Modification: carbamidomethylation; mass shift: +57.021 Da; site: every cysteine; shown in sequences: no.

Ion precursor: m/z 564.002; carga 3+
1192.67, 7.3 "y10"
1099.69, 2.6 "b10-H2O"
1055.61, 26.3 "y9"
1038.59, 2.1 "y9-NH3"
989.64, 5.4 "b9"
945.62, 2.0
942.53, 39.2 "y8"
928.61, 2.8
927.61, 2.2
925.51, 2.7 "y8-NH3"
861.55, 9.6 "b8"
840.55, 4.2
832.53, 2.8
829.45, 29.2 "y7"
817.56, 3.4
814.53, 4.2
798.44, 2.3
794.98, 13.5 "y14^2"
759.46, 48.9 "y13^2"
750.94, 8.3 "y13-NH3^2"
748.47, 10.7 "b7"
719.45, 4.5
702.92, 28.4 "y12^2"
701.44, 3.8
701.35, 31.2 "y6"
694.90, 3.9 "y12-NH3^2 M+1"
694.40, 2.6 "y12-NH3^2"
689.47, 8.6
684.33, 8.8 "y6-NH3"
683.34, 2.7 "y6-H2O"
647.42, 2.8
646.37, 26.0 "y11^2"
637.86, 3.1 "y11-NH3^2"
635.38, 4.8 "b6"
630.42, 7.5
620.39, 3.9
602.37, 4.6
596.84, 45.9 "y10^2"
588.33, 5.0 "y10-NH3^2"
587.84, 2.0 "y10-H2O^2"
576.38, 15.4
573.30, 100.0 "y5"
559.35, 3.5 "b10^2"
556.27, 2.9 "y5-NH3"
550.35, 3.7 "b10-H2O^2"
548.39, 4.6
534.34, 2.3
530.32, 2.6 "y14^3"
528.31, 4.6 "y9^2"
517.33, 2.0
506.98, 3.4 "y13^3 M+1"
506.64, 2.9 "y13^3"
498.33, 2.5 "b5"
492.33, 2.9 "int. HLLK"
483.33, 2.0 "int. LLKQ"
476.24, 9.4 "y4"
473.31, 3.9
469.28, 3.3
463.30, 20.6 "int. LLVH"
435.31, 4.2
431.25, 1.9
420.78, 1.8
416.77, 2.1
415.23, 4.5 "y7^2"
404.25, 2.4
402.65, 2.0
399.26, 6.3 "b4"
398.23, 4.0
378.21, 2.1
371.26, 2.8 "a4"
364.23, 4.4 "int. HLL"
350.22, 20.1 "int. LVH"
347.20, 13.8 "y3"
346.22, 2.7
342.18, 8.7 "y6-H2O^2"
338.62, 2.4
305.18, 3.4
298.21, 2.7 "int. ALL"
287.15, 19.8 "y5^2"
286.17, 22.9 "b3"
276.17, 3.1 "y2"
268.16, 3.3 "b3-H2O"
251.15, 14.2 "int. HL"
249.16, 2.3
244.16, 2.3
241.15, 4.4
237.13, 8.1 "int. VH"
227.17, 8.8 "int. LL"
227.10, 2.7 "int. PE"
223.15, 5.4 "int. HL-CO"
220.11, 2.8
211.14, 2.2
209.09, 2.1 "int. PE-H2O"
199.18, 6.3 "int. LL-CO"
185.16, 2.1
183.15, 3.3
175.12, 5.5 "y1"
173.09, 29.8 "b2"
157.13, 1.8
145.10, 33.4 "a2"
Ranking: {"TALLVHLLKQPEATR": "confident"}
Modified residues: none
Calculated mass: 1688.9937 Da
Explained intensity: 84%
Neutral mass: 1688.984 Da
Residues the ladder does not order: none

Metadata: The digestion used trypsin. MS/MS on Orbitrap Fusion Lumos, fragmentation by HCD.